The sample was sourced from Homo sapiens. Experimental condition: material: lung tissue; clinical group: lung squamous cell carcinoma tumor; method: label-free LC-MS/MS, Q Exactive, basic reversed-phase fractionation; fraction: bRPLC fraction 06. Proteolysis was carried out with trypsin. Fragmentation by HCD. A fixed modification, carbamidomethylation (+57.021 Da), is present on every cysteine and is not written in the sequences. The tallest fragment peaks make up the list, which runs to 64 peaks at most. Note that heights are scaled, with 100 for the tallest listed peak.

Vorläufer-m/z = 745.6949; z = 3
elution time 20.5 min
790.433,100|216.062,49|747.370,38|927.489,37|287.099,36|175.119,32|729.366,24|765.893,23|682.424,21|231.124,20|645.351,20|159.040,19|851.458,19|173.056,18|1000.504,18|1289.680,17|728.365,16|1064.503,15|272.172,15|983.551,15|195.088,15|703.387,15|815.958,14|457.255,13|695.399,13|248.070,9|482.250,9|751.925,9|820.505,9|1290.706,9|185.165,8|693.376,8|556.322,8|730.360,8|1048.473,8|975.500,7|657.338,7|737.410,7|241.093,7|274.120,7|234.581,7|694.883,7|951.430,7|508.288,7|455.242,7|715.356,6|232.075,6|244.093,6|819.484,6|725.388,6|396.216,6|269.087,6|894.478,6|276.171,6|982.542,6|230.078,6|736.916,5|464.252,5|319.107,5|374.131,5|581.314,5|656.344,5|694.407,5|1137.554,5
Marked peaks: 175.119 y1, 272.172 y2, 457.255 y4, 556.322 y5, 693.376 y6, 790.433 y7, 927.489 y8, 464.252 y8 2+, 1289.680 y11, 645.351 y11 2+, 694.883 y12 2+, 851.458 y15 2+, 159.040 b1, 216.062 b2, 287.099 b3, 374.131 b4, 269.087 b3-H2O, 232.075 int(CA), 248.070 int(SC), 276.171 int(FK), 319.107 int(ASC)
Best candidate: (+43.01)-DGASCAELVSFKHPHVANPR (firm, 99%)
PTMs: carbamylation on the N-terminus
Chemical formula: C95H147N31O30S
Calculated mass: 2234.0651 Da
Matched intensity: 48%
Source protein: PCI domain-containing protein 2 (PCID2, Q5JVF3)
Taxon: Homo sapiens
Precursor neutral mass: 2234.063 Da
Residues the ladder does not order: A6-L8, S10-K12, A17-N18